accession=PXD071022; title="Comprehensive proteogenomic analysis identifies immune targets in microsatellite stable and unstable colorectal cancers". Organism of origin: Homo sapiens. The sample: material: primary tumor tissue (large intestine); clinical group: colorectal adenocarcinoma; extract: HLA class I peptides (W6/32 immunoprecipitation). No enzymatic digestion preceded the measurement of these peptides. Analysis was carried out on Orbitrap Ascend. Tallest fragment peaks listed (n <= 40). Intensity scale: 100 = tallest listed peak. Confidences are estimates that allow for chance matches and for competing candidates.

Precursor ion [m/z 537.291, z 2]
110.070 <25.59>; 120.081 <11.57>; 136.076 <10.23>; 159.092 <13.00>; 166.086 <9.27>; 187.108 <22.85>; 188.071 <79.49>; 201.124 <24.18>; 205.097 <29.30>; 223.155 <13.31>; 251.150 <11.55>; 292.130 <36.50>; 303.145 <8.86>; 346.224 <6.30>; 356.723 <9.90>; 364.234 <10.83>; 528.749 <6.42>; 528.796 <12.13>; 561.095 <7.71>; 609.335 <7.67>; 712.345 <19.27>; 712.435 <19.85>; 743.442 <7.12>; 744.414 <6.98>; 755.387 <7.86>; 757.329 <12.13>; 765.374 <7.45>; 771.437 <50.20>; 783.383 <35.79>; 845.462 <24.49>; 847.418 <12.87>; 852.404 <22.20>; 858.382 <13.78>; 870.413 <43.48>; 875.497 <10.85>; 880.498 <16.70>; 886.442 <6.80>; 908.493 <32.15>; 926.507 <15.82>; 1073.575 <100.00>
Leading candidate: DLTTRIAHF [0.99]
Matched intensity: 39% | Bonds covered: 4 of 8 | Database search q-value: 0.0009 | Measured neutral mass: 1072.567 Da | Order not fixed by the main ion series: D1-L2, T4-A7
Explained peaks: imm. H = 110.07; imm. F = 120.08; y1 = 166.09; a2 = 201.12; y2 = 303.15; a7 = 743.44; y6 = 744.41; b7 = 771.44; y7 = 845.46; a8 = 880.50; b8 = 908.49; prec = 1073.58
Probably co-isolated: HIISGTCASW/2 at m/z 537.76, with y1 = 205.10; b2 = 251.15; y2 = 292.13; b3 = 364.23; b6 = 609.34; b7 = 712.35; b8 = 783.38; b9 = 870.41